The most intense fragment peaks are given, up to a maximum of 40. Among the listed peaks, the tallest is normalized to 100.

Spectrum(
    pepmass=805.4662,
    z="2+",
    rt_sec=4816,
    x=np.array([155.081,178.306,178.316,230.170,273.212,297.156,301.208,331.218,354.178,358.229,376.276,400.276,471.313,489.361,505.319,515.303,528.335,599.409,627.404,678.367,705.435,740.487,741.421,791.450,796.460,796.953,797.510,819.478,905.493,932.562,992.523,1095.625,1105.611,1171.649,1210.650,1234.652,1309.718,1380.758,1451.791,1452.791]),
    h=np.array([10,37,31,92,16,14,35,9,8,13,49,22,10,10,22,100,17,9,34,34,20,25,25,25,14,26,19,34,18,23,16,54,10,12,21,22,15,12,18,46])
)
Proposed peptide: (+229.16)-AVDYLNSLEK(+229.16) (prob. 99%)
Elemental formula: C67[13C]8H122N14[15N]2O22; Precursor mass error: +3.1 ppm; Intensity explained: 65%; Bonds covered: 9 of 9; Neutral mass: 1608.918 Da; Order not shown by the fragments: none
Annotation:
- 230.170: intact tag
- 273.212: a1
- 301.208: b1
- 376.276: y1
- 400.276: b2
- 505.319: y2
- 515.303: b3
- 678.367: b4
- 705.435: y4
- 791.450: b5
- 796.460: precursor-18^2
- 796.953: precursor-17^2
- 819.478: y5
- 905.493: b6
- 932.562: y6
- 992.523: b7
- 1095.625: y7
- 1105.611: b8
- 1210.650: y8
- 1234.652: b9
- 1309.718: y9

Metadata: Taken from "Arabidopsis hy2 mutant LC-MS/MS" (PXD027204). Material from Arabidopsis thaliana was analysed. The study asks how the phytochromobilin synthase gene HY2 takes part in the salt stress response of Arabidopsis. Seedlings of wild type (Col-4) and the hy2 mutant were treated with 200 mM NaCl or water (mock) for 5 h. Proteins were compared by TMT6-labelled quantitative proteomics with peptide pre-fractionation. The sample: strain: Col-4; material: seedlings; genotype: wild type; medium: half-strength Murashige and Skoog, 1% sucrose, agar; fraction: 5. Digestion: trypsin. Instrument and fragmentation method: Orbitrap Fusion Lumos, HCD.